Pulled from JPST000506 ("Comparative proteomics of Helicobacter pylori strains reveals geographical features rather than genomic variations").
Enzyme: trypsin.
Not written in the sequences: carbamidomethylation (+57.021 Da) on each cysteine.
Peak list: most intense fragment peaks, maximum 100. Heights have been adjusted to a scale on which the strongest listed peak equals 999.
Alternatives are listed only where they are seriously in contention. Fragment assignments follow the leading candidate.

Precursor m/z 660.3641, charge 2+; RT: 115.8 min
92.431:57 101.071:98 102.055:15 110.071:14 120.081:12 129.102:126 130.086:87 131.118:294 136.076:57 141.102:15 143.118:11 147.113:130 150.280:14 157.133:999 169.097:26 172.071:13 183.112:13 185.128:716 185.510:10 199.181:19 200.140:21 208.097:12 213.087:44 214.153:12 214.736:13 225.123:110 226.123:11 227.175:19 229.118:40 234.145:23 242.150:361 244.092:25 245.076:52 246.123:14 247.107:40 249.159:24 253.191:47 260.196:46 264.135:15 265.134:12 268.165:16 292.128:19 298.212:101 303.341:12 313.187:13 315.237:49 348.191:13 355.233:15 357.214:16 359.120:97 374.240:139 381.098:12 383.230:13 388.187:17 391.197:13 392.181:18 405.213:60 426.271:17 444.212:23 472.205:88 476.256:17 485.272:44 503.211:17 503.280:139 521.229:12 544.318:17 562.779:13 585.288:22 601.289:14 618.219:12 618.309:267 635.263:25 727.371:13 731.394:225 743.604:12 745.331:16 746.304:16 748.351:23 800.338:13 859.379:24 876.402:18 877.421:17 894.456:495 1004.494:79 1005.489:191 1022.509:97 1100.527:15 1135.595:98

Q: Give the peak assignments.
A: 147.113 y1+, 260.196 y2+, 374.240 y3+, 503.280 y4+, 618.309 y5+, 731.394 y6+, 894.456 y7+, 1022.509 y8+, 1135.595 y9+, 185.128 b2+, 298.212 b3+, 426.271 b4+, 129.102 y1-H2O+, 130.086 y1-NH3+, 357.214 y3-NH3+, 485.272 y4-H2O+, 877.421 y7-NH3+, 1004.494 y8-H2O+, 1005.489 y8-NH3+, 157.133 a2+, 199.181 internal IL-CO, 214.153 internal LQ-CO, 227.175 internal IL, 229.118 internal ID, 242.150 internal LQ, 244.092 internal EN, 245.076 internal DE, 264.135 internal QY-CO, 292.128 internal QY, 355.233 internal ILQ, 359.120 internal DEN, 392.181 internal YID, 405.213 internal LQY, 472.205 internal IDEN, 101.071 Q immonium, 102.055 E immonium, 136.076 Y immonium

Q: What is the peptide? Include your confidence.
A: AILQYIDENIK
Confidence: 99%
Close rivals: -

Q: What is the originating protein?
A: DNA gyrase subunit B (gyrB, A0A387K372, Helicobacter pylori), residues 292 to 302.

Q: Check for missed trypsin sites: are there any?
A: None were missed.